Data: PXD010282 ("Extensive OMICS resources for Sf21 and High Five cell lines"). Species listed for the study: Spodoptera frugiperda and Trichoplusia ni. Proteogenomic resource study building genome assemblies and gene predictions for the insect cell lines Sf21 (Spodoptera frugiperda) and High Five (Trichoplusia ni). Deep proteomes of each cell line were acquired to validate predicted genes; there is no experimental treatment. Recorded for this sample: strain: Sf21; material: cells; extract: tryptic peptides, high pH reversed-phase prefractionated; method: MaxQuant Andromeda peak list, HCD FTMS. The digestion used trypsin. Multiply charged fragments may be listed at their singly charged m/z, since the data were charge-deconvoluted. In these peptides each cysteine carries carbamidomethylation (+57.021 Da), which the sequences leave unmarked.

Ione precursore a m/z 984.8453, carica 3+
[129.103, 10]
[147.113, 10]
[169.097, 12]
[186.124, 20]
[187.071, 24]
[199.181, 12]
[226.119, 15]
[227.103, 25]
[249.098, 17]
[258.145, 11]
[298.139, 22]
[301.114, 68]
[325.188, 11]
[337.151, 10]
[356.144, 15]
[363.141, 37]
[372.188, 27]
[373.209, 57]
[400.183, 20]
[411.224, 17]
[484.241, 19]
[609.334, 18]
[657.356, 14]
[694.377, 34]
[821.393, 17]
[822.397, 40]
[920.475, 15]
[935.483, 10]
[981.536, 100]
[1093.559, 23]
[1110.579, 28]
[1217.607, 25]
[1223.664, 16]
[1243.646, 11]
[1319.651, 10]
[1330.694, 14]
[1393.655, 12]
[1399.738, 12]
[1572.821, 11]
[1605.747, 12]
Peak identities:
* 147.11 = y1
* 373.21 = y3
* 657.36 = y6
* 981.54 = y9
* 1110.58 = y10
* 1223.66 = y11
* 187.07 = b2
* 301.11 = b3
* 400.18 = b4
* 1093.56 = b10
* 1319.65 = b12
* 129.10 = y1-H2O
* 258.15 = y2-H2O
* 372.19 = a4
* 169.10 = internal PA
* 226.12 = internal PQ
* 227.10 = internal PE
* 298.14 = internal EPA
* 325.19 = internal PQV
* 356.14 = internal PEE
* 411.22 = internal PAEL
* 484.24 = internal PEEK
* 609.33 = internal PQVNGL
* 694.38 = internal PEEKPI
Shortlist:
1) GENVPEEKPIPEPAELIEPQVNGLPEK, 90%
Molecular formula: C131H210N32O45
Calculated mass: 2951.5128 Da
Error: +0.4 ppm
Cleavages seen: 11 of 26
Precursor neutral mass: 2951.514 Da
Residues the ladder does not order: G1-E2, P5-I10, P11-E12, P13-L16, P19-V21, N22-L24, P25-E26